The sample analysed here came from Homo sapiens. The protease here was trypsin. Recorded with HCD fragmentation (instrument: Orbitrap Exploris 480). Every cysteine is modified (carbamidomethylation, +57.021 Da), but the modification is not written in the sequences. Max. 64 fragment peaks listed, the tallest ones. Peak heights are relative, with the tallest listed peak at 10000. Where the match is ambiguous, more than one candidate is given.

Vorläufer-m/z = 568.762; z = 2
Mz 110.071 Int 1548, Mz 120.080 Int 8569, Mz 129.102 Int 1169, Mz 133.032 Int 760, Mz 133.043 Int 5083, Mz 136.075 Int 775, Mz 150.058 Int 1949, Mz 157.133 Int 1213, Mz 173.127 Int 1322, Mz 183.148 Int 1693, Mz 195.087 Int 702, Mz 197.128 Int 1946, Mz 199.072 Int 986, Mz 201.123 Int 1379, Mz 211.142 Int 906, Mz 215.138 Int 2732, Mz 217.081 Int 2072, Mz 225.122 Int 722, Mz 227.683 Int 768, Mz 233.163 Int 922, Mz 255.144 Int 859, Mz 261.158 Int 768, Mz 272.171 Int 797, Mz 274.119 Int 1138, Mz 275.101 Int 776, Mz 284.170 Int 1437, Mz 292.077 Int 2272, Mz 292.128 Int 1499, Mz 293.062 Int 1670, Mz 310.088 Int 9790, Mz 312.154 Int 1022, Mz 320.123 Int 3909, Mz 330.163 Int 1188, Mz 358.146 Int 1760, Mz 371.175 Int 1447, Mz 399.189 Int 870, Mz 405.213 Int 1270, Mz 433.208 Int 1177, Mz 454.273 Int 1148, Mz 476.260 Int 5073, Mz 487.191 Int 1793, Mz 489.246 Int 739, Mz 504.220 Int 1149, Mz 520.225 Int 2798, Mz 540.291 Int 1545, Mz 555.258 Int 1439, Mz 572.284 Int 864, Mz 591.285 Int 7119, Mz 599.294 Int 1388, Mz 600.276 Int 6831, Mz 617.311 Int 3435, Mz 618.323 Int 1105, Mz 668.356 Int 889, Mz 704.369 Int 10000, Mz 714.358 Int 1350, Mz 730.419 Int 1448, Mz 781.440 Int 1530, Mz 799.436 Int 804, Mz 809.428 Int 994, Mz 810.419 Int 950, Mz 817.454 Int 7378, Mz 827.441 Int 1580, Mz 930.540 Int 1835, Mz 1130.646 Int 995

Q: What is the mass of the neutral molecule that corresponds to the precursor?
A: The neutral mass is 1135.509 Da, from (m/z − 1.00728) × 2.

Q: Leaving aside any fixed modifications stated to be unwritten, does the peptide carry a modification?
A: The answer is no.

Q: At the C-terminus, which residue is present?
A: M, that is, methionine.

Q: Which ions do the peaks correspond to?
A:
* 120.080 = immonium F
* 133.043 = immonium C(cam)
* 150.058 = y1
* 292.077 = y2-H2O
* 310.088 = y2
* 371.175 = int. PIC
* 487.191 = b5-NH3
* 504.220 = b5
* 520.225 = y4
* 599.294 = b6-H2O
* 600.276 = b6-NH3
* 714.358 = b7
* 809.428 = b8-H2O
* 810.419 = b8-NH3
* 827.441 = b8

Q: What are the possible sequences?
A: {"QGFGNLPICM": "99%"}